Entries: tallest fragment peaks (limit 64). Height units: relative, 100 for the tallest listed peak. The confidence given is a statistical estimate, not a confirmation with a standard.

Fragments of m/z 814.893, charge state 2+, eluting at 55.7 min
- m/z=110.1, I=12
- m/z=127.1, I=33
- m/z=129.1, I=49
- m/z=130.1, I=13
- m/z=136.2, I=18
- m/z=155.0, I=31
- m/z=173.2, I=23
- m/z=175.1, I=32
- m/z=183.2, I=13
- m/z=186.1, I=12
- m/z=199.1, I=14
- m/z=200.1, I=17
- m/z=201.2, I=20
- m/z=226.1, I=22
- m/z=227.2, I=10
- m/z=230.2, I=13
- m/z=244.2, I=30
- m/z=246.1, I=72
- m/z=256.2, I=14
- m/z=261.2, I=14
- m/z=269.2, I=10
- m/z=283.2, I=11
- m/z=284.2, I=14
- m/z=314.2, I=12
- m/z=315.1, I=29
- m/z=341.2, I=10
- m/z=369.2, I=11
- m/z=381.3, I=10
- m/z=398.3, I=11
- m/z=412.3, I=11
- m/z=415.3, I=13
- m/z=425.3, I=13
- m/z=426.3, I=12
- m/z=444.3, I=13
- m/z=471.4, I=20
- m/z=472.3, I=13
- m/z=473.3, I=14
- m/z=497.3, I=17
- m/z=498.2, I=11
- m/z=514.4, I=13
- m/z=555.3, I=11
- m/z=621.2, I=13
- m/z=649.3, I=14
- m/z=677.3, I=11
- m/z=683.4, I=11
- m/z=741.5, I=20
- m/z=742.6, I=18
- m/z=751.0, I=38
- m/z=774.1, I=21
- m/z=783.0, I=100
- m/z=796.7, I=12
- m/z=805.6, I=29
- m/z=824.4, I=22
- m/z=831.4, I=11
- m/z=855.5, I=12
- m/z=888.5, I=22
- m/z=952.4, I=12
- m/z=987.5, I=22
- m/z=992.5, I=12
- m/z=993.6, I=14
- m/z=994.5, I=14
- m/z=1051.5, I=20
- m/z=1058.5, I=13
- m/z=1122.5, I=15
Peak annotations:
- y1, 175.1
- y2, 246.1
- y5, 621.2
- y8, 952.4
- y13^2+, 751.0
- b2, 200.1
- b3, 314.2
- b5, 514.4
- b6, 677.3
- b7, 824.4
- b2-NH3, 183.2
- b5-NH3, 497.3
- a4, 415.3
- a6, 649.3
- immonium Y, 136.2
Assignment: KANEAYM[Oxidation]ALIM[Oxidation]DAR - 0.50; or KANEAYM[Oxidation]ALLM[Oxidation]DAR - 0.50
Leucine and isoleucine cannot be told apart here.
Neutral mass: 1627.771 Da

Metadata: Organism(s): Salmonella phage SPN3US. The protease here was trypsin. Instrument: Orbitrap Fusion Lumos. MS2 resolution: low (0.5 m/z tolerance).